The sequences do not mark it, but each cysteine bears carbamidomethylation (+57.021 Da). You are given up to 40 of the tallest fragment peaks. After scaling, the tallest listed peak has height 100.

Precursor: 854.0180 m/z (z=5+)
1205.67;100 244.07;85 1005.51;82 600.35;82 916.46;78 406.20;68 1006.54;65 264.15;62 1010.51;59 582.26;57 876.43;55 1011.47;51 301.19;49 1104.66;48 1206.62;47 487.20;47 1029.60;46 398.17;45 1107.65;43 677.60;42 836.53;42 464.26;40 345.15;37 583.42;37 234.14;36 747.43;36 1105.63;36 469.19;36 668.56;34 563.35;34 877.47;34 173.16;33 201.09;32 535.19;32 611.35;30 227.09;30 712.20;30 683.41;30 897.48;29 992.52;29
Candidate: no peptide assigned
Observed mass: 4265.054 Da

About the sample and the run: Organism of origin: Homo sapiens. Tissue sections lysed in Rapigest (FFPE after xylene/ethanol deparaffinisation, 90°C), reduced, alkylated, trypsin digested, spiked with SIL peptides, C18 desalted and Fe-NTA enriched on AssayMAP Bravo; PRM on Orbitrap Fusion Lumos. Recorded for this sample: material: fresh frozen brain tissue; clinical group: normal brain. MS used: Orbitrap Fusion Lumos. Fragment tolerance: 0.5 m/z.